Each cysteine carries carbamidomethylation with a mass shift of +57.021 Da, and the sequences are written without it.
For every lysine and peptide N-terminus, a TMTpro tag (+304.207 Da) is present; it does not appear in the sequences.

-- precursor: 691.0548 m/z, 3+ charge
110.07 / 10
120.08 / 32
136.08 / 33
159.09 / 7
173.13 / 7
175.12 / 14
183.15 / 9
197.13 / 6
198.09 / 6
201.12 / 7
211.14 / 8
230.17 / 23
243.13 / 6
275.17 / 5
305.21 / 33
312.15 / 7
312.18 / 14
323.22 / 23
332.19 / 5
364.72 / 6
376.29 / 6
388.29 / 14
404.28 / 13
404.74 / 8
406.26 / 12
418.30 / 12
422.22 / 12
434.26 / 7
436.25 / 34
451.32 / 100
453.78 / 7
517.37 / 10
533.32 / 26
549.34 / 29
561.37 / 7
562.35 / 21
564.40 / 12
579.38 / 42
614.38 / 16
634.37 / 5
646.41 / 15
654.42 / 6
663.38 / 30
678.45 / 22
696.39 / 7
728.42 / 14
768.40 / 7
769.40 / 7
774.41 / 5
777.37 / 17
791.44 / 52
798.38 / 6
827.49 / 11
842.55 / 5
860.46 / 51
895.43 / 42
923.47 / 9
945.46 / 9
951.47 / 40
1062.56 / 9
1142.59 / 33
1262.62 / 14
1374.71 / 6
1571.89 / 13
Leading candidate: MLNQCLESLVQK
Certainty: very high, 99%
PTMs: only the fixed ones; Elemental formula: C77[13C]14H157N19[15N]4O26S2; Monoisotopic mass: 2070.1463 Da; Error: -1.8 ppm; Intensity explained: 41%; Bonds covered: 8 of 11; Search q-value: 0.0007; Observed mass: 2070.143 Da; Order taken from the database: L6-L9
Fragment annotation:
mz,ion
451.32,y1 +K
579.38,y2 +Q
678.45,y3 +V
436.25,b1 +M
549.34,b2 +L
663.38,b3 +N
791.44,b4 +Q
951.47,b5 +C
561.37,y2-18
562.35,y2-17
774.41,b4-17
1262.62,b8-18
923.47,a5
305.21,intact tag

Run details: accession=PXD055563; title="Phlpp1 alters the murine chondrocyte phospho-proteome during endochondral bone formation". The sample comes from Mus musculus. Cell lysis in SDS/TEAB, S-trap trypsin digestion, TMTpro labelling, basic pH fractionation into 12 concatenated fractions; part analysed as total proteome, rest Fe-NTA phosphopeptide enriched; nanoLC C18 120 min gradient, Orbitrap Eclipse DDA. Sample conditions: material: chondrocytes; extract: total protein (unenriched); fraction: 04. Proteins were subjected to digestion with trypsin.